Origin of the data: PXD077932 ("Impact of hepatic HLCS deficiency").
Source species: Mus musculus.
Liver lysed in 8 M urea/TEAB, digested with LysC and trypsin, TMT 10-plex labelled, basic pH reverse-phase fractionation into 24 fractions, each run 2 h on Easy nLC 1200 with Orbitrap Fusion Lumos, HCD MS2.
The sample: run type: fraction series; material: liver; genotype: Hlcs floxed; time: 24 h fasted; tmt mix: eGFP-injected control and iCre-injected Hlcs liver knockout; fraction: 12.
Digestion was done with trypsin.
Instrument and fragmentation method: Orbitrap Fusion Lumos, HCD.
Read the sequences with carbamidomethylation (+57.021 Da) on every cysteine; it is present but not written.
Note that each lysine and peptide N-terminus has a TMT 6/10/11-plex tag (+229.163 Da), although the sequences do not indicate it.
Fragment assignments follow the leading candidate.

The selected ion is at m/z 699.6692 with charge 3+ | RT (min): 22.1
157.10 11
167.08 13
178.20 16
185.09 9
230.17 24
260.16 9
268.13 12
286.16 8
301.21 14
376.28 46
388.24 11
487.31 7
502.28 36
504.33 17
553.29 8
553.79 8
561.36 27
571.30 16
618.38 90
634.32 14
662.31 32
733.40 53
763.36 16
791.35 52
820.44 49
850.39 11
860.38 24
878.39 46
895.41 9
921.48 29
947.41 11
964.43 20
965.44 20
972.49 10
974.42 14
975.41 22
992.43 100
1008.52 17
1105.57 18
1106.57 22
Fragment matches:
376.28 → y(1)
504.33 → y(2)
561.36 → y(3)
618.38 → y(4)
733.40 → y(5)
820.44 → y(6)
921.48 → y(7)
1008.52 → y(8)
1105.57 → y(9)
553.29 → y(9)++
301.21 → b(1)
388.24 → b(2)
502.28 → b(3)
662.31 → b(4)
791.35 → b(5)
878.39 → b(6)
992.43 → b(7)
487.31 → y(2)-NH3
860.38 → b(6)-H2O
974.42 → b(7)-H2O
975.41 → b(7)-NH3
634.32 → a(4)
763.36 → a(5)
850.39 → a(6)
964.43 → a(7)
157.10 → int PS-CO
167.08 → int PS-H2O
185.09 → int PS
230.17 → intact tag
553.79 → y(9)++ isotope
965.44 → a(7) isotope
1106.57 → y(9) isotope
Ranked matches:
* ASNCESNPSTSN(+0.98)GGQK, probability 0.99
Elemental formula: C77[13C]8H139N23[15N]2O34S; Precursor mass error: +0.6 ppm; Explained intensity: 91%; Cleavages seen: 15 of 15; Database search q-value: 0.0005; Protein: Mitochondrial protein C2orf69 homolog (Q9D9H8); Location: 197-212; Organism: Mus musculus; Order taken from the database: none